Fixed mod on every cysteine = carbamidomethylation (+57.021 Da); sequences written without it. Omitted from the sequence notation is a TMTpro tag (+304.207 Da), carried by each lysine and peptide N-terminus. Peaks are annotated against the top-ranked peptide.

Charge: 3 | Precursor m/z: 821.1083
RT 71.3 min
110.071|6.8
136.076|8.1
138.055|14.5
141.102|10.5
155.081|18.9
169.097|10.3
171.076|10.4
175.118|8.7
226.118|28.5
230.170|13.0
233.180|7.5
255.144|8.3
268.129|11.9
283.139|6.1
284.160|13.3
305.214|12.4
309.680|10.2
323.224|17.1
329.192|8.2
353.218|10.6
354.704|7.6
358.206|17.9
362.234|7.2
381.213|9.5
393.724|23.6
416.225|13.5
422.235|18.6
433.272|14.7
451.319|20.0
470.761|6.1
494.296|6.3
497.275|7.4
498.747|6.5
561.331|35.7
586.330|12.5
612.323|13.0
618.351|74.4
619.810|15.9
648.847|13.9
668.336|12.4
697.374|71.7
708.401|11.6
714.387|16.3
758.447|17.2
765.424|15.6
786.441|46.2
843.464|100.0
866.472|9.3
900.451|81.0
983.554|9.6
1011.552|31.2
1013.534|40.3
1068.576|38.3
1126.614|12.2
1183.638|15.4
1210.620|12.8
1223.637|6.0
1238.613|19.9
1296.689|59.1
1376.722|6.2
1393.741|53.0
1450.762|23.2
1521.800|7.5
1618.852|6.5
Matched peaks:
- 175.118: y1 +R
- 329.192: y3 +GP
- 416.225: y4 +S
- 586.330: y6 +GI
- 714.387: y7 +Q
- 900.451: y9 +GE
- 1013.534: y10 +I
- 1126.614: y11 +L
- 1183.638: y12 +G
- 1296.689: y13 +P[Oxidation]
- 648.847: y13²⁺
- 1393.741: y14 +P
- 697.374: y14²⁺
- 1450.762: y15 +G
- 1521.800: y16 +A
- 1618.852: y17 +P
- 362.234: b1 +G
- 433.272: b2 +A
- 561.331: b3 +Q
- 618.351: b4 +G
- 786.441: b6 +PA
- 843.464: b7 +G
- 1011.552: b9 +PA
- 1068.576: b10 +G
- 255.144: y2-NH3
- 1376.722: y14-NH3
- 758.447: a6
- 983.554: a9
- 141.102: PA-CO internal
- 155.081: GP internal
- 169.097: PA internal
- 171.076: P[Oxidation]G internal
- 226.118: GPA internal
- 268.129: GPP[Oxidation] internal
- 283.139: QGP internal
- 284.160: P[Oxidation]GL internal
- 381.213: PP[Oxidation]GL internal
- 494.296: PP[Oxidation]GLI internal
- 305.214: cleaved tag
Rank 1: GAQGPAGPAGPP[Oxidation]GLIGEQGISGPR
Conf.: 90%
Elemental formula: C100[13C]7H174N30[15N]2O34 | Monoisotopic mass: 2460.3046 Da | Error: -0.6 ppm | Explained intensity: 76% | From protein: Collagen alpha-3(VI) chain (COL6A3, P12111) | Taxon: Homo sapiens | Stretches of unproven order: P5-A6, G16-E17, G19-I20, G22-P23

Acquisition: The sample was sourced from Homo sapiens. The digest was prepared with trypsin. The fragmentation method was HCD, and the measurements were made on Orbitrap Exploris 480.